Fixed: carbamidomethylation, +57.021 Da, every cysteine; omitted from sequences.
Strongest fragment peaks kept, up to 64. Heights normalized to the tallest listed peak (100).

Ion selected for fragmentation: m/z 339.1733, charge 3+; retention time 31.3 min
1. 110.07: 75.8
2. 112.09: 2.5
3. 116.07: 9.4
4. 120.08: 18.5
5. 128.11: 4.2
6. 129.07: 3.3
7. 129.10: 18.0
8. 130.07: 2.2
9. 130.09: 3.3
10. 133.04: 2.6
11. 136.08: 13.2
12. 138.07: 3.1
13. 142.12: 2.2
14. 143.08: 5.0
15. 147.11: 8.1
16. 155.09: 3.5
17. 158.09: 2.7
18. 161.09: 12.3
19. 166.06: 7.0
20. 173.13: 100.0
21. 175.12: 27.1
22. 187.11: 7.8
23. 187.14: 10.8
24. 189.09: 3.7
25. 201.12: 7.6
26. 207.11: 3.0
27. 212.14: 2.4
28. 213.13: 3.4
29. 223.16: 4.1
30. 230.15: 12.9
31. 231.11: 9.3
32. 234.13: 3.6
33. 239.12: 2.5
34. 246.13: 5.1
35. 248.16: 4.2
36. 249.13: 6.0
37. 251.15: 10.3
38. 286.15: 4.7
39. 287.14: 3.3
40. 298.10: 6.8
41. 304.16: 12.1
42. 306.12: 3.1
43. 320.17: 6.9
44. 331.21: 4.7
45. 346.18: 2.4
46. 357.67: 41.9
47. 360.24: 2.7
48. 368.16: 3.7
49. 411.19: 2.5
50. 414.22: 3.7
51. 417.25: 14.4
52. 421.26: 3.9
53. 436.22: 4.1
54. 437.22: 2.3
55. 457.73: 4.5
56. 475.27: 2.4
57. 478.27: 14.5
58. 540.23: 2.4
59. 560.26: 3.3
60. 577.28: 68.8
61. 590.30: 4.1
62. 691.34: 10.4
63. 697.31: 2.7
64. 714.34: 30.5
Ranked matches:
* TSLHCIER, probability 0.99
Modified residues: only the fixed ones
Chemical formula: C41H70N14O14S
Theoretical neutral mass: 1014.4917 Da
Precursor error: +6.3 ppm
Bond coverage: 7 of 7
Neutral mass: 1014.498 Da
Peak identities: immonium H 110.07 | immonium R-NH3 112.09 | immonium C(cam) 133.04 | y1-NH3 158.09 | a2 161.09 | internal SL-CO 173.13 | y1 175.12 | b2 189.09 | internal SL 201.12 | internal LH-CO 223.16 | internal LH 251.15 | y2-H2O 286.15 | y2-NH3 287.14 | internal HC 298.10 | y2 304.16 | y5++ 357.67 | internal LHC 411.19 | y6++ 414.22 | y3 417.25 | y7++ 457.73 | internal HCIE 540.23 | y4-NH3 560.26 | y4 577.28 | y5-NH3 697.31 | y5 714.34

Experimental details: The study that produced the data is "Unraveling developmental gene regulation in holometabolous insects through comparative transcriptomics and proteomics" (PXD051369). Source organism: Bombyx mori. The sample: material: whole animal; time: egg, freshly laid (white); stage: egg. The proteins were cleaved with trypsin. Tandem mass spectra were obtained on Orbitrap Exploris 480 by means of HCD fragmentation.